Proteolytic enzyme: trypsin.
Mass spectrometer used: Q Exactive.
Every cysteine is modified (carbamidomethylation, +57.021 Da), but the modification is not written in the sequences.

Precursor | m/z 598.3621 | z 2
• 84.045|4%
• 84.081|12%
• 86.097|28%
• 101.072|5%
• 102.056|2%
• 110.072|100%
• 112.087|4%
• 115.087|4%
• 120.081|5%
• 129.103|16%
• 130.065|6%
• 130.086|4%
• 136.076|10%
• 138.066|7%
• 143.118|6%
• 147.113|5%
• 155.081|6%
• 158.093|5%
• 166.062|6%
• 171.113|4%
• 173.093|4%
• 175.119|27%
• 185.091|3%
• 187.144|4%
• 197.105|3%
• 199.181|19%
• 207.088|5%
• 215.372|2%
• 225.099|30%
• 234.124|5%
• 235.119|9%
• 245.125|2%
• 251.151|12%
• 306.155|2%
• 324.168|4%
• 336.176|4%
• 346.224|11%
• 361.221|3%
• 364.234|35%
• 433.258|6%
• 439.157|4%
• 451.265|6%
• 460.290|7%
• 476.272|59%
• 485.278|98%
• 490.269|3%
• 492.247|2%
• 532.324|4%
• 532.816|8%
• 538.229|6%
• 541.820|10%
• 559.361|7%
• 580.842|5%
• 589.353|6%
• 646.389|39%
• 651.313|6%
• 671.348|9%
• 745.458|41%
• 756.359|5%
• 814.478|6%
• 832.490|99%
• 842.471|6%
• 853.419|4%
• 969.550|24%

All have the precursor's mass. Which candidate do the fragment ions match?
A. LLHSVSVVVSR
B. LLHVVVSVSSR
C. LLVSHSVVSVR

Answer: A

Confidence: firm
Annotated peaks: 86.097 (Imm-L/I) | 110.072 (Imm-H) | 112.087 (Imm-R-NH3) | 158.093 (y1-NH3) | 175.119 (y1) | 197.105 (int. HS-CO) | 199.181 (a2) | 207.088 (int. HS-H2O) | 225.099 (int. HS) | 245.125 (y2-NH3) | 251.151 (int. LH) | 306.155 (int. HSV-H2O) | 324.168 (int. HSV) | 346.224 (b3-H2O) | 361.221 (y3) | 364.234 (b3) | 433.258 (b4-H2O) | 451.265 (b4) | 460.290 (y4) | 476.272 (y9-H2O 2+) | 485.278 (y9 2+) | 532.324 (b5-H2O) | 532.816 (y10-H2O 2+) | 541.820 (y10 2+) | 559.361 (y5) | 589.353 (precursor-H2O 2+) | 646.389 (y6) | 745.458 (y7) | 814.478 (y8-H2O) | 832.490 (y8) | 969.550 (y9)